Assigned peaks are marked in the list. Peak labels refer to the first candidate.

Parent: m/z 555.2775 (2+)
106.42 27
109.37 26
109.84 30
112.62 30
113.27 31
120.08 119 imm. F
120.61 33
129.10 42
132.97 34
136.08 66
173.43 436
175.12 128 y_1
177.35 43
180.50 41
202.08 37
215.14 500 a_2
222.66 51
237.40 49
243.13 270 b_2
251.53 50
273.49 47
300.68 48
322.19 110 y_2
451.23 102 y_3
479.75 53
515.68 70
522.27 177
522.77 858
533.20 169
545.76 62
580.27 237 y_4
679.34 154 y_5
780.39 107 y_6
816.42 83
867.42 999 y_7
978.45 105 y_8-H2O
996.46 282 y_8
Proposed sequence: IESTVEEFR
P(correct): 0.99
Modifications: none | Calculated monoisotopic mass: 1108.5401 Da | Share of listed intensity explained: 55% | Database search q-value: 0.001 | From protein: Glycogen debranching enzyme (LOC106599117, A0A1S3QZX8) | Location: 308-316 | Protein's organism: Salmo salar

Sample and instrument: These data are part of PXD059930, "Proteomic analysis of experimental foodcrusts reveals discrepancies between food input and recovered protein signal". Proteolysis: trypsin. Fragmentation: HCD; instrument: Orbitrap Fusion.